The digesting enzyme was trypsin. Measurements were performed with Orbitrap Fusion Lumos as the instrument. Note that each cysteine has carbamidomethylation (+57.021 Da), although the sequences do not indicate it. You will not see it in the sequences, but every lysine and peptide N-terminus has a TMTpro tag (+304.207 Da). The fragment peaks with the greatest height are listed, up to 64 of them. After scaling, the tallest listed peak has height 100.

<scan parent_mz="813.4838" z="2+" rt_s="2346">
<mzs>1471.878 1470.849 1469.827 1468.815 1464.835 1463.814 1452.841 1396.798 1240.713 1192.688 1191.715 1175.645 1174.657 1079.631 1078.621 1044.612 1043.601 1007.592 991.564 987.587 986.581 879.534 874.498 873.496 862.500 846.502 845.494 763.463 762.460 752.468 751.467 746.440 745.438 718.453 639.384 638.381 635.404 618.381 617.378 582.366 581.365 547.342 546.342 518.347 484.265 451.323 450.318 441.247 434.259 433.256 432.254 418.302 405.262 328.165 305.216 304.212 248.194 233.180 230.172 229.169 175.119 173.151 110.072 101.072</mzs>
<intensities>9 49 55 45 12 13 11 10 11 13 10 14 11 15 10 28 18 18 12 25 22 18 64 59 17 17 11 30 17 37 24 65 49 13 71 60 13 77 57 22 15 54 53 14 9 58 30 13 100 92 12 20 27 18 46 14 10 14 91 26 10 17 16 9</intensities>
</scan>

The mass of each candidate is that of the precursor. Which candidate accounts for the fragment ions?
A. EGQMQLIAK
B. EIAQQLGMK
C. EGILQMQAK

B, which is EIAQQLGMK. b and y ions with a match: 4 for A, 13 for B and 5 for C.

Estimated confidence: very high
Fragment ions: {"101.072": "immonium Q", "305.216": "intact tag", "328.165": "internal-AQQ", "432.254": "y5-NH3++", "434.259": "b1+", "441.247": "internal-IAQQ", "451.323": "y1+", "547.342": "b2+", "582.366": "y2+", "618.381": "b3+", "639.384": "y3+", "746.440": "b4+", "752.468": "y4+", "846.502": "a5+", "874.498": "b5+", "987.587": "b6+", "991.564": "y6-NH3+", "1044.612": "b7+", "1079.631": "y7+", "1175.645": "b8+"}